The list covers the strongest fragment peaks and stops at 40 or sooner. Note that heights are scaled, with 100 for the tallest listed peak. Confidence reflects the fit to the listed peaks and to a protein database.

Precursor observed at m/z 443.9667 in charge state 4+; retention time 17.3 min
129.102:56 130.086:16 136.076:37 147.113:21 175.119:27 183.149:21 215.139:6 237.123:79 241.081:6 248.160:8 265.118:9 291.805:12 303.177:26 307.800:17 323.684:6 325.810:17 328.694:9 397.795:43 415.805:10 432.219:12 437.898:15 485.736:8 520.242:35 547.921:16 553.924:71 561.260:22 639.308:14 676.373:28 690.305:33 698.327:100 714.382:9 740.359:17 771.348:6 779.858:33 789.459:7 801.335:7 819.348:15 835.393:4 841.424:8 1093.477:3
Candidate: ITYYREKEEEEQR
Certainty: 99%
Modified residues: none
Elemental formula: C76H117N21O28
Precursor mass error: +0.0 ppm
Explained intensity: 58%
Bond coverage: 9 of 12
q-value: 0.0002
Protein: Eukaryotic translation initiation factor 3 subunit A (EIF3A, Q14152)
Location: 804-816
Species: Homo sapiens
Residues whose order the peaks leave open: Y4-K7
Matched peaks:
* 175.119 = y_1
* 303.177 = y_2
* 432.219 = y_3
* 561.260 = y_4
* 690.305 = y_5
* 819.348 = y_6
* 698.327 = y_10^2
* 779.858 = y_11^2
* 520.242 = y_11^3
* 553.924 = y_12^3
* 215.139 = b_2
* 801.335 = y_6-H2O
* 771.348 = y_11-NH3^2
* 237.123 = int(TY-CO)
* 265.118 = int(TY)
* 136.076 = Imm-Y

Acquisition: Biological source: Homo sapiens. Proteolytic enzyme: trypsin. Peptides were fragmented with HCD.